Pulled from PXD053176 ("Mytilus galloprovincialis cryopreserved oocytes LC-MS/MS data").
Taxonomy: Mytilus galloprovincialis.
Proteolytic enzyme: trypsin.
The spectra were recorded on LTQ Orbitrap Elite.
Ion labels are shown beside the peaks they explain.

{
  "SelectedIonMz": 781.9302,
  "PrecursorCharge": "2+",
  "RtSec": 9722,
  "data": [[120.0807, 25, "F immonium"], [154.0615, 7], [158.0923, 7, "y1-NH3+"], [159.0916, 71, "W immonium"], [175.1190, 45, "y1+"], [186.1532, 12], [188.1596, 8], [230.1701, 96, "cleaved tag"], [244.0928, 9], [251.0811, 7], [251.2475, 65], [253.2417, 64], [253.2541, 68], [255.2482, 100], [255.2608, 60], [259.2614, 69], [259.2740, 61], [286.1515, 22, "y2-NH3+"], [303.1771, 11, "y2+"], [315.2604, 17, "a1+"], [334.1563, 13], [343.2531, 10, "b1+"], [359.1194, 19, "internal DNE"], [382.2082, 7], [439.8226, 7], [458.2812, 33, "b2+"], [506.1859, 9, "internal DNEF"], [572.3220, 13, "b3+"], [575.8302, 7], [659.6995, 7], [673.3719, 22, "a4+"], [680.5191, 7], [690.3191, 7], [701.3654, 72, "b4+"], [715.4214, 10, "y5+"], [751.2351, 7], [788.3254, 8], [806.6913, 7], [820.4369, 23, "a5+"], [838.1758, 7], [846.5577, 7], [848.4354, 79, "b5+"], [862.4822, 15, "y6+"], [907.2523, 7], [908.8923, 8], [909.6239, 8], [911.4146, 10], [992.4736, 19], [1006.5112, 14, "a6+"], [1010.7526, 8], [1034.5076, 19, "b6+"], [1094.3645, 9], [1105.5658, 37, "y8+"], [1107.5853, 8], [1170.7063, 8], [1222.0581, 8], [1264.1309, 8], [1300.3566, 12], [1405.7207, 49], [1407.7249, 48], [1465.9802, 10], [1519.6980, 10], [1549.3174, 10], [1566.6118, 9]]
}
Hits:
  [+229.1629]-LDNEFWLLQR (near certain, 99%)
Formula: C70[13C]4H112N17[15N]O19
Monoisotopic mass: 1561.8456 Da
Explained intensity: 44%
Protein match: Transmembrane protein 143 (MGAL_10B009482, A0A8B6FQ82)
Protein positions: 190-199
Taxon: Mytilus galloprovincialis
Observed mass: 1561.846 Da
Order taken from the database: none